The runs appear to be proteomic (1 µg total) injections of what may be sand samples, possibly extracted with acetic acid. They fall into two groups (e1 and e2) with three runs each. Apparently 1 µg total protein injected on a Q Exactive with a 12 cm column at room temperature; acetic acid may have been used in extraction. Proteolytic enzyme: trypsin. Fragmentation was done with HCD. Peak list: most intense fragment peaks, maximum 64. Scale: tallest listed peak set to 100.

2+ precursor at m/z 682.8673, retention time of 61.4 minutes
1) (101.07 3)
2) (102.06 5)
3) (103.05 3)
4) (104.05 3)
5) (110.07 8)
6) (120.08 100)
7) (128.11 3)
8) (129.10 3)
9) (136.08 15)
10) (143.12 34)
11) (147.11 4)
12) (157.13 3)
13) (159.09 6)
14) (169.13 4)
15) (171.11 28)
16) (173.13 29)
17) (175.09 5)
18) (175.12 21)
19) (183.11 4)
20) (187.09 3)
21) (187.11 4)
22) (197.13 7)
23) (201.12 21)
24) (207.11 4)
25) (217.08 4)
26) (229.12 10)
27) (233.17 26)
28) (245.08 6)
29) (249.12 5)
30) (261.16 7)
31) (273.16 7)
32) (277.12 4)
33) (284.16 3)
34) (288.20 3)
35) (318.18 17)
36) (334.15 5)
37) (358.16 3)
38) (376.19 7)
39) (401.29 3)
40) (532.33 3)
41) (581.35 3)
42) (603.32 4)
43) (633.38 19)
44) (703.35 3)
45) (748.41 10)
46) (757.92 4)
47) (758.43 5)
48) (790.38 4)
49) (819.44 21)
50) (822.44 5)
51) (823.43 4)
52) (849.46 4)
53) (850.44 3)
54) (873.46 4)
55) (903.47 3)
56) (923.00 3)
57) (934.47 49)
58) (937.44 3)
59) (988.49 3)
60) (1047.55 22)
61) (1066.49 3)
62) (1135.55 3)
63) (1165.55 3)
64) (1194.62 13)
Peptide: AVFLDADTMIIR [99%]
Modified residues: none | Calculated mass: 1363.7170 Da | Mass error: +2.3 ppm | Explained intensity: 67% | Cleavages seen: 10 of 11 | Measured neutral mass: 1363.720 Da | Residues the ladder does not order: A1-V2
Annotated peaks: 120.08 -> imm F, 934.47 -> y8, 143.12 -> a2, 171.11 -> b2, 233.17 -> int(FL-CO), 1047.55 -> y9, 201.12 -> int(LD-CO), 175.12 -> y1, 819.44 -> y7, 633.38 -> y5, 318.18 -> b3, 1194.62 -> y10, 748.41 -> y6, 229.12 -> int(LD), 261.16 -> int(FL), 376.19 -> int(FLD), 217.08 -> int(DT), 104.05 -> imm M, 288.20 -> y2, 401.29 -> y3, 532.33 -> y4